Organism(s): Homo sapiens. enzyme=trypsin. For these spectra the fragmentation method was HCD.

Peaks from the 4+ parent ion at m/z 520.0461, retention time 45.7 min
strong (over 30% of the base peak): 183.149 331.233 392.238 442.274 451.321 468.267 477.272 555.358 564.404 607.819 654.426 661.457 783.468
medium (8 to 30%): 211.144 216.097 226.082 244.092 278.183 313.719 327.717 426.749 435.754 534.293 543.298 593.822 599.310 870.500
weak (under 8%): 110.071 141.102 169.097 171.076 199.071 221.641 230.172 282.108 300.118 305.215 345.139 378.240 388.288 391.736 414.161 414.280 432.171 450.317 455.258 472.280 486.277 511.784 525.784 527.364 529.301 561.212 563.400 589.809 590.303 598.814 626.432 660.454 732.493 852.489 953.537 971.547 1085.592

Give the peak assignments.
451.321: y1 +K[+304.2071], 564.404: y2 +L, 661.457: y3 +P, 331.233: y3^2, 732.493: y4 +A, 442.274: b1 +[+304.2071]-H, 221.641: b1^2, 555.358: b2 +L, 278.183: b2^2, 654.426: b3 +V, 327.717: b3^2, 783.468: b4 +E, 392.238: b4^2, 870.500: b5 +S, 435.754: b5^2, 971.547: b6 +T, 486.277: b6^2, 1085.592: b7 +N, 543.298: b7^2, 607.819: b8^2 +E, 852.489: b5-18, 426.749: b5-18^2, 953.537: b6-18, 477.272: b6-18^2, 534.293: b7-18^2, 598.814: b8-18^2, 599.310: b8-17^2, 414.280: a1, 527.364: a2, 626.432: a3, 141.102: AP-28 internal, 169.097: AP internal, 183.149: PL-28 internal, 211.144: PL internal, 216.097: TN internal, 226.082: NE-18 internal, 244.092: NE internal, 345.139: TNE internal, 432.171: ESTN internal, 110.071: imm. H, 305.215: cleaved tag

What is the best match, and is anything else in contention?
[+304.2071]-HLVESTNEMAPLK[+304.2071], probability 0.99

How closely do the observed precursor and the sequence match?
The mass error is +0.9 ppm, as the calculated m/z is 520.0456.

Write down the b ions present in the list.
b1, b2, b3, b4, b5, b6, b7 and b8.